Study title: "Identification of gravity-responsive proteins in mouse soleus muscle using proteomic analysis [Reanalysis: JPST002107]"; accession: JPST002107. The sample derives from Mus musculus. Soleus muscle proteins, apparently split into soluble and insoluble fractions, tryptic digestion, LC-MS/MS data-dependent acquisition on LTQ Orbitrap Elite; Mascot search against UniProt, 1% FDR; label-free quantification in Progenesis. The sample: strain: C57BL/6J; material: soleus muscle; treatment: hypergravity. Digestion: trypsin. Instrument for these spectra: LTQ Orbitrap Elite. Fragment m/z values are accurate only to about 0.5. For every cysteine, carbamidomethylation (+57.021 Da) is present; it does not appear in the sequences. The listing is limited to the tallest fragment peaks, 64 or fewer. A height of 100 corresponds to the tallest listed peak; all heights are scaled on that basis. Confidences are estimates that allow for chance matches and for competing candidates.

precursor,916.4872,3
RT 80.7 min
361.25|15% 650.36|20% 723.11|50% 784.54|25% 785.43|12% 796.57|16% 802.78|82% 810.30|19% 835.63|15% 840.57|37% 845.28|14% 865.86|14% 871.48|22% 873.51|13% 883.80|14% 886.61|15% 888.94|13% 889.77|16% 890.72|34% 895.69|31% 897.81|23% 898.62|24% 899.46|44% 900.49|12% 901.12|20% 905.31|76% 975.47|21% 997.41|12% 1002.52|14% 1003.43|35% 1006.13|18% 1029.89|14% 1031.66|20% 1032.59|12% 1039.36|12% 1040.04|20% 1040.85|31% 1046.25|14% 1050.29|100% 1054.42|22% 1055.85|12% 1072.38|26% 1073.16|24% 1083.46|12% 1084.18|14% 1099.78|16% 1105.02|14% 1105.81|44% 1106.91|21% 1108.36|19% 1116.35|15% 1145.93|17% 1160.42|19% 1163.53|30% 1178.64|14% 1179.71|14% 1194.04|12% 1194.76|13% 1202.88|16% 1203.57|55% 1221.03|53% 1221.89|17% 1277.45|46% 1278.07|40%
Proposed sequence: GHLDNISNNLLIGAINIEN(deam)GKANSVR
Match confidence: 40%
Alternative assignments: GHLDNISNNLLIGAINIENGKAN(deam)SVR [25%]; GHLDNISNNLLIGAIN(deam)IENGKANSVR [5%]
Positional isomers that this scan does not fully resolve.
Neutral mass: 2746.440 Da
Peak annotations, assuming the first: y3 361.25; y9 975.47; y16²⁺ 835.63; y19²⁺ 1006.13; y21²⁺ 1105.81; y22²⁺ 1163.53; y23²⁺ 1221.03; y24²⁺ 1277.45; y25³⁺ 897.81; b6 650.36; b23²⁺ 1194.04; b23³⁺ 796.57